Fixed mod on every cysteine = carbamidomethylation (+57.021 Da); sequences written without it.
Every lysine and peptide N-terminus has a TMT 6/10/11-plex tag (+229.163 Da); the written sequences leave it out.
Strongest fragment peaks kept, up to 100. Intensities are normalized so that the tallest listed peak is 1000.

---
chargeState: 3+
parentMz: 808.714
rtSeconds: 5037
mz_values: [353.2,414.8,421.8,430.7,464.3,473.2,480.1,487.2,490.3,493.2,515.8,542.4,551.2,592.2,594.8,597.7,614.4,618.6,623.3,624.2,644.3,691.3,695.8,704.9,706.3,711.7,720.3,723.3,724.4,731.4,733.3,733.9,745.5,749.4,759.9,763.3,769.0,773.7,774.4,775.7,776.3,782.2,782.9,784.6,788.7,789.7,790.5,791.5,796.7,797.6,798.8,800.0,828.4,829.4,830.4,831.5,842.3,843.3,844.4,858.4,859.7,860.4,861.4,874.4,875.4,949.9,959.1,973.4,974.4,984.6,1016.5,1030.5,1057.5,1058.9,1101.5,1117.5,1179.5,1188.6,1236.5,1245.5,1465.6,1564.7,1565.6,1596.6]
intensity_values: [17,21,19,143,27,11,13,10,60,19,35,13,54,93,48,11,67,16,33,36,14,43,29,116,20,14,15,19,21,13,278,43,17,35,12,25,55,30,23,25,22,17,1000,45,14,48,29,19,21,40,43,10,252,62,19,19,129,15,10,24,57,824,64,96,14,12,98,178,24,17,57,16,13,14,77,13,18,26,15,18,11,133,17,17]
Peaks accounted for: 706.3 -> y5; 763.3 -> y6 +G; 860.4 -> y7 +P; 430.7 -> y7++; 1016.5 -> y9 +GV; 1179.5 -> y10 +Y; 874.4 -> b6; 973.4 -> b7 +V; 1101.5 -> b9 +GA; 1188.6 -> b10 +S; 594.8 -> b10++; 623.3 -> b11++ +G; 704.9 -> b12++ +Y; 1465.6 -> b13 +G; 733.3 -> b13++; 1564.7 -> b14 +V; 782.9 -> b14++; 959.1 -> b18++; 490.3 -> y3-H2O; 592.2 -> y4-NH3; 842.3 -> y7-H2O; 614.4 -> b11-H2O++; 695.8 -> b12-H2O++; 724.4 -> b13-H2O++; 843.3 -> y7-H2O 13C; 861.4 -> y7 13C; 875.4 -> b6 13C; 974.4 -> b7 13C; 1565.6 -> b14 13C
Best hit: AENNSEVGASGYGVPGPTW(diox)DR [0.85]
Calculated monoisotopic mass: 2423.1192 Da | Share of listed intensity explained: 71% | Bonds covered: 11 of 20 | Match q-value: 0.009 | Residues the ladder does not order: A1-E6, G8-A9, P17-T18, W19-R21

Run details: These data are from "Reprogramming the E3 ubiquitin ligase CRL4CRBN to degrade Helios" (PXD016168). Taxon: Homo sapiens. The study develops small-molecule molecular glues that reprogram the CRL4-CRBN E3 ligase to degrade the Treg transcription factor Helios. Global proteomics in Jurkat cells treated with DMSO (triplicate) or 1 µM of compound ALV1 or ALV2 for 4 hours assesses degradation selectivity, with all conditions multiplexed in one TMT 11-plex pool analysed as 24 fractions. Experimental condition: run type: fraction series; strain: Jurkat; material: cells; health: T-cell acute lymphoblastic leukemia cell line; time: 4 hours; tmt channels: vehicle (DMSO) x3, ALV1 1 µM, ALV2 1 µM; fraction: 1. The protease here was trypsin. The instrument was Orbitrap Fusion Lumos, and the fragmentation method was CID. Fragment tolerance: 0.5 m/z.